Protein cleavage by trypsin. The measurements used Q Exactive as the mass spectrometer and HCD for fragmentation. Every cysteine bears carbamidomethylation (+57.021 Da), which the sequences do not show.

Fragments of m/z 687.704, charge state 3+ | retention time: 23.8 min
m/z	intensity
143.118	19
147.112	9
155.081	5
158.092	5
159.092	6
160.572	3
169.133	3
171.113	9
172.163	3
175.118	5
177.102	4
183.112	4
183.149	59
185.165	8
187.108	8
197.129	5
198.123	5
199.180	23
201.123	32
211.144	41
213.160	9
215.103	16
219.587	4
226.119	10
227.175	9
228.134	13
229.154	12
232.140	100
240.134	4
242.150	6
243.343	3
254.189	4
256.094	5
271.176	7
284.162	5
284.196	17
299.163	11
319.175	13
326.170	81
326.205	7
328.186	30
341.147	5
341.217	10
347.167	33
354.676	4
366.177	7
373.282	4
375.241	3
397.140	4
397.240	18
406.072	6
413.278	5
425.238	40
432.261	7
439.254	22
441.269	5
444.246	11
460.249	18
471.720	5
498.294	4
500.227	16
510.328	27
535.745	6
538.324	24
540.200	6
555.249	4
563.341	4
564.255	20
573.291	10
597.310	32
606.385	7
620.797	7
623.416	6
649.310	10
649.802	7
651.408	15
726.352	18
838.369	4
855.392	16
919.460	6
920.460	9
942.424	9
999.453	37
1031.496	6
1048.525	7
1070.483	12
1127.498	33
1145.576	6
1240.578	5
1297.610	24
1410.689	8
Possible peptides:
* LPLDVLIGLGAGSEEHIDGR - 50%
* LPLDVLLGLGAGSEEHIDGR - 50%
The sequence fits with Ile and with Leu.
Fragment ions (best match): y1 = 175.118; y2 = 232.140; y3 = 347.167; y4 = 460.249; y5 = 597.310; y5^2 = 299.163; y6 = 726.352; y7 = 855.392; y8 = 942.424; y8^2 = 471.720; y9 = 999.453; y9^2 = 500.227; y10 = 1070.483; y10^2 = 535.745; y11 = 1127.498; y11^2 = 564.255; y12 = 1240.578; y12^2 = 620.797; y13 = 1297.610; y13^2 = 649.310; y14 = 1410.689; b2 = 211.144; b4 = 439.254; b5 = 538.324; b6 = 651.408; y1-NH3 = 158.092; y6-H2O^2 = 354.676; y7-NH3 = 838.369; y11-H2O^2 = 555.249; a2 = 183.149; a5 = 510.328; a6 = 623.416; internal IG-CO = 143.118; internal IG = 171.113; internal VL-CO = 185.165; internal DV-CO = 187.108; internal LI-CO = 199.180; internal VL = 213.160; internal DV = 215.103; internal LI = 227.175; internal GLG = 228.134; internal LGA = 242.150; internal LIG = 284.196; internal PLD = 326.170; internal LDV = 328.186; internal IGLG = 341.217; internal HID = 366.177; internal PLDV = 425.238; internal LDVL = 441.269